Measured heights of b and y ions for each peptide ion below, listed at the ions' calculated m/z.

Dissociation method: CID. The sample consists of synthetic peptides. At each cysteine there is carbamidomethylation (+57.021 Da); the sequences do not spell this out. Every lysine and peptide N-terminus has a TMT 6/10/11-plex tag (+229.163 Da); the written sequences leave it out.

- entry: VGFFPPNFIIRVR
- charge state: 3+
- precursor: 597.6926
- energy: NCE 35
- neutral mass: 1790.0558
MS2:
1) 175.1190 4 <y1>
2) 272.1899 2 <y4 2+>
3) 274.1874 3 <y2>
4) 329.2386 13 <b1>
5) 386.2601 6 <b2>
6) 402.2661 8 <y6 2+>
7) 430.2885 4 <y3>
8) 507.8140 8 <y8 2+>
9) 533.3285 40 <b3>
10) 543.3726 14 <y4>
11) 556.3404 56 <y9 2+>
12) 629.8746 6 <y10 2+>
13) 656.4566 9 <y5>
14) 680.3969 100 <b4>
15) 703.4088 6 <y11 2+>
16) 731.9195 61 <y12 2+>
17) 759.4451 47 <b11 2+>
18) 777.4497 2 <b5>
19) 803.5250 5 <y6>
20) 808.9794 23 <b12 2+>
21) 917.5679 4 <y7>
22) 988.5453 8 <b7>
23) 1014.6207 11 <y8>
24) 1111.6735 2 <y9>
25) 1135.6138 3 <b8>

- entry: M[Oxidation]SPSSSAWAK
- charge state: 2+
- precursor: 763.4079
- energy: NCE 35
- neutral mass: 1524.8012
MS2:
1) 376.2757 56 <y1>
2) 377.2056 36 <b1>
3) 396.2343 1 <y5 2+>
4) 447.3128 44 <y2>
5) 464.2376 25 <b2>
6) 531.7927 4 <y8 2+>
7) 561.2904 2 <b3>
8) 575.3087 8 <y9 2+>
9) 633.3922 42 <y3>
10) 648.3224 6 <b4>
11) 704.4293 26 <y4>
12) 735.3544 14 <b5>
13) 791.4613 20 <y5>
14) 822.3865 10 <b6>
15) 878.4933 16 <y6>
16) 893.4236 19 <b7>
17) 965.5254 10 <y7>
18) 1062.5781 100 <y8>
19) 1079.5029 18 <b8>
20) 1149.6101 59 <y9>
21) 1150.5400 71 <b9>

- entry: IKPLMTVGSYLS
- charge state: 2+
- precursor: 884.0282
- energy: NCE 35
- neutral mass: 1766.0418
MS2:
1) 343.2543 2 <b1>
2) 571.8722 15 <b6 2+>
3) 621.4064 23 <b7 2+>
4) 649.9172 17 <b8 2+>
5) 693.4332 63 <b9 2+>
6) 700.5121 10 <b2>
7) 726.3668 3 <y7>
8) 774.9648 48 <b10 2+>
9) 797.5649 1 <b3>
10) 831.5069 100 <b11 2+>
11) 857.4073 2 <y8>
12) 910.6490 3 <b4>
13) 1041.6895 6 <b5>
14) 1067.5442 3 <y10>
15) 1142.7372 5 <b6>
16) 1241.8055 7 <b7>
17) 1298.8270 2 <b8>
18) 1385.8590 2 <b9>
19) 1424.8020 2 <y11>
20) 1548.9224 1 <b10>

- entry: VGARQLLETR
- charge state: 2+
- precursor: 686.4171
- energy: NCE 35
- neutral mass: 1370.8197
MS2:
1) 276.1666 63 <y2>
2) 329.2386 8 <b1>
3) 371.2321 1 <b5 2+>
4) 386.2601 3 <b2>
5) 405.2092 3 <y3>
6) 427.7741 3 <b6 2+>
7) 457.2972 3 <b3>
8) 484.3161 6 <b7 2+>
9) 518.2933 3 <y4>
10) 522.3015 5 <y9 2+>
11) 548.8375 15 <b8 2+>
12) 599.3613 17 <b9 2+>
13) 613.3983 12 <b4>
14) 631.3774 5 <y5>
15) 741.4569 4 <b5>
16) 759.4359 8 <y6>
17) 854.5410 3 <b6>
18) 915.5370 1 <y7>
19) 967.6250 10 <b7>
20) 986.5742 1 <y8>
21) 1043.5956 5 <y9>
22) 1096.6676 100 <b8>
23) 1197.7153 15 <b9>

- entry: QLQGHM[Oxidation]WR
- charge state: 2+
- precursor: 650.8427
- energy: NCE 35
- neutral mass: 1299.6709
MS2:
1) 323.1499 2 <y4 2+>
2) 351.6606 4 <y5 2+>
3) 358.2288 100 <b1>
4) 361.1983 27 <y2>
5) 397.2296 15 <b5 2+>
6) 415.6899 8 <y6 2+>
7) 470.7473 38 <b6 2+>
8) 471.3128 77 <b2>
9) 472.2320 25 <y7 2+>
10) 508.2337 19 <y3>
11) 563.7869 15 <b7 2+>
12) 599.3714 83 <b3>
13) 645.2926 8 <y4>
14) 656.3929 12 <b4>
15) 702.3140 35 <y5>
16) 793.4518 44 <b5>
17) 830.3726 35 <y6>
18) 940.4872 23 <b6>
19) 943.4567 58 <y7>
20) 1126.5665 29 <b7>

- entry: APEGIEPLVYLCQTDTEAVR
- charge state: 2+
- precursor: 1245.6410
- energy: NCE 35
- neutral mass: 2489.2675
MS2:
1) 527.3027 16 <b3>
2) 575.3148 30 <y5>
3) 584.3242 13 <b4>
4) 690.3417 5 <y6>
5) 697.4082 25 <b5>
6) 791.3893 5 <y7>
7) 826.4508 47 <b6>
8) 919.4479 7 <y8>
9) 923.5035 1 <b7>
10) 1036.5876 13 <b8>
11) 1047.0146 1 <y18 2+>
12) 1079.4786 18 <y9>
13) 1095.5410 34 <y19 2+>
14) 1135.6560 28 <b9>
15) 1192.5626 17 <y10>
16) 1298.7194 15 <b10>
17) 1355.6260 44 <y11>
18) 1411.8035 9 <b11>
19) 1454.6945 17 <y12>
20) 1567.7784 4 <y13>
21) 1571.8341 4 <b12>
22) 1664.8312 100 <y14>
23) 1699.8927 6 <b13>
24) 1793.8738 27 <y15>
25) 1800.9403 2 <b14>
26) 1906.9579 3 <y16>
27) 1915.9673 23 <b15>
28) 1963.9794 18 <y17>

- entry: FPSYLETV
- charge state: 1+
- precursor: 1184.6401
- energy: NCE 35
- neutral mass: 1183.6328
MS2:
1) 348.1765 2 <y3>
2) 377.2386 17 <b1>
3) 461.2606 5 <y4>
4) 474.2914 2 <b2>
5) 561.3234 10 <b3>
6) 724.3867 37 <b4>
7) 808.4087 34 <y7>
8) 837.4708 49 <b5>
9) 966.5134 100 <b6>
10) 1067.5610 55 <b7>

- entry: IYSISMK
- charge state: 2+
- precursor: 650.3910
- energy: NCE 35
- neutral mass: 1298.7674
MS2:
1) 343.2543 45 <b1>
2) 376.2757 31 <y1>
3) 479.2675 1 <y6 2+>
4) 506.3176 32 <b2>
5) 507.3162 23 <y2>
6) 593.3496 32 <b3>
7) 594.3483 61 <y3>
8) 706.4337 22 <b4>
9) 707.4323 24 <y4>
10) 793.4657 19 <b5>
11) 794.4644 45 <y5>
12) 924.5062 10 <b6>
13) 957.5276 100 <y6>

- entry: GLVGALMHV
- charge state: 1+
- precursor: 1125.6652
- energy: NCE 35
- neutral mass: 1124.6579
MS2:
1) 400.2757 6 <b2>
2) 499.3441 12 <b3>
3) 556.3656 15 <b4>
4) 627.3283 47 <y6>
5) 726.3967 5 <y7>
6) 740.4868 75 <b6>
7) 839.4808 3 <y8>
8) 871.5273 100 <b7>
9) 1008.5862 74 <b8>